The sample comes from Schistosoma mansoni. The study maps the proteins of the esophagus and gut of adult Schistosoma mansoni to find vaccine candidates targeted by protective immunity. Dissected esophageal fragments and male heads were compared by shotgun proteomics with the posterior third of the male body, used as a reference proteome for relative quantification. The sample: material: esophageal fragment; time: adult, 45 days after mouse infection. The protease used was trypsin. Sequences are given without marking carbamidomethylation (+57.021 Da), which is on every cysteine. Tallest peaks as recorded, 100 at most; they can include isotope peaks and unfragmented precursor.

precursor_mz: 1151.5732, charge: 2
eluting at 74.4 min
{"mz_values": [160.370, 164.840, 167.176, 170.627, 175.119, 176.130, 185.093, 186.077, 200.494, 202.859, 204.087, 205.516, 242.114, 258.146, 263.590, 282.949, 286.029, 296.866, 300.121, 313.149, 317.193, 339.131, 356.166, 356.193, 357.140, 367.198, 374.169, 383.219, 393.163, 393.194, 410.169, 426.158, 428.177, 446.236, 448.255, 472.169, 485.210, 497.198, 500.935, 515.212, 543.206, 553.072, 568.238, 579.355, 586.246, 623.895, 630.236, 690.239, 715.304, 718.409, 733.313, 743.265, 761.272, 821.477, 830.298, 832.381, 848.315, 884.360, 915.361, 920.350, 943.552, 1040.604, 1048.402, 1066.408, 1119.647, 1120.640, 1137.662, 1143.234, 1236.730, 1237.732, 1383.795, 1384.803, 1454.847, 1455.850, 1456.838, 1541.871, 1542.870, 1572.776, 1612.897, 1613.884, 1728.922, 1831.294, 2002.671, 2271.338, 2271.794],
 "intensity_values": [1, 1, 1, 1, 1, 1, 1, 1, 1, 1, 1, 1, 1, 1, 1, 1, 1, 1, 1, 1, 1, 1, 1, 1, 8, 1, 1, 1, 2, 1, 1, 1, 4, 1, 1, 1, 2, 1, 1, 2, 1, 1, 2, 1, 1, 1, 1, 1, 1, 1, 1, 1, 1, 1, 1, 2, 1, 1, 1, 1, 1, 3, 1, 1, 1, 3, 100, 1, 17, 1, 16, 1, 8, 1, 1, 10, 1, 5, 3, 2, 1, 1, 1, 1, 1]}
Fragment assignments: 175.119 y1, 317.193 y3, 446.236 y4, 943.552 y9, 1040.604 y10, 1137.662 y11, 1236.730 y12, 1383.795 y13, 1454.847 y14, 1541.871 y15, 1612.897 y16, 690.239 b7, 761.272 b8, 848.315 b9, 1066.408 b11, 1119.647 y11-H2O, 1120.640 y11-NH3, 743.265 b8-H2O, 830.298 b9-H2O, 1048.402 b11-H2O, 185.093 internal PS, 242.114 internal PSG, 300.121 internal SDP, 357.140 internal DPSG, 367.198 internal PPAT, 428.177 internal PSGDA, 515.212 internal PSGDAS, 1237.732 y12 isotope, 1384.803 y13 isotope, 1455.850 y14 isotope, 1542.870 y15 isotope
Call: MSDPSGDASAFVPPATVLLEAAR
Estimated confidence: fairly high, 90%
PTMs: none
Formula: C100H160N26O34S
Calculated mass: 2301.1311 Da
Precursor mass error: +0.3 ppm
Bonds covered: 11 of 22
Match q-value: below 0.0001
Protein match: AP complex subunit beta (A0A3Q0KED0)
Protein positions: 742-764